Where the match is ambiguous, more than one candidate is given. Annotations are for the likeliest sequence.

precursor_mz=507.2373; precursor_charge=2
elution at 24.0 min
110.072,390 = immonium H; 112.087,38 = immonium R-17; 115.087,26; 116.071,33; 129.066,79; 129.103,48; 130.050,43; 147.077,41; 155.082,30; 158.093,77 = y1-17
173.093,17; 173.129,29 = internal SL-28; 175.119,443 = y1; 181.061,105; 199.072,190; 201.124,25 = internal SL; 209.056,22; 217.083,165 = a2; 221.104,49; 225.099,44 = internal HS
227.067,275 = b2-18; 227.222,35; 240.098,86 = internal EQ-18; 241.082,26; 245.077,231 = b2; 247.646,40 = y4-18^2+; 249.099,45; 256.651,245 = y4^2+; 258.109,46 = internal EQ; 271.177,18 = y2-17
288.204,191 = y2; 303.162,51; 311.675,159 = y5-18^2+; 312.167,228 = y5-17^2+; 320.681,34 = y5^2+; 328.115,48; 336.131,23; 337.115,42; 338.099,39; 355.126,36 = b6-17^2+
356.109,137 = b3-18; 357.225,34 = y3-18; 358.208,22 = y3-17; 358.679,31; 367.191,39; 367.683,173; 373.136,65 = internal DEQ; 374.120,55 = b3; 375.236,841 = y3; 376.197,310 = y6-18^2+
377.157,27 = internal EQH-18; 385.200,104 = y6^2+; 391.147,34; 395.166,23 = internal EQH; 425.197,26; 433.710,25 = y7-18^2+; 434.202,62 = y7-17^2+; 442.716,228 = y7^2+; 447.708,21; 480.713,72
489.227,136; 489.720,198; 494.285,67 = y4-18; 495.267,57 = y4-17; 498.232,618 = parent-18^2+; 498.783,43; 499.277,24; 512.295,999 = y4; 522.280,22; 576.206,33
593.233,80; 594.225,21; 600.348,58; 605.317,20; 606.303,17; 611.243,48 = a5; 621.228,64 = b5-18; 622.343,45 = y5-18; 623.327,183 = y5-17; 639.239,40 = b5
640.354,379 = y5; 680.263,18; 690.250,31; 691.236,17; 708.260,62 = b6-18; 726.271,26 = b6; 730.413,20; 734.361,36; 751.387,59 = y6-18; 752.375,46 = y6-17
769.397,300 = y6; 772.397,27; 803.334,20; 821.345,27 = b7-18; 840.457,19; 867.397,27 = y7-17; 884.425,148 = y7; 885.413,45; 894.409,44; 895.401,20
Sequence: EDEQHSLR (almost certain, 99%)
Modifications: none
Elemental formula: C40H64N14O17
Calculated mass: 1012.4574 Da
Share of listed intensity explained: 77%
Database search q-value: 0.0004
Protein's organism: Danio rerio

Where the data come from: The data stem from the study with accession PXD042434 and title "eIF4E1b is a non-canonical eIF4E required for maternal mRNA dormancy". Material from Danio rerio was analysed. Protease used: trypsin. The data were collected using HCD fragmentation.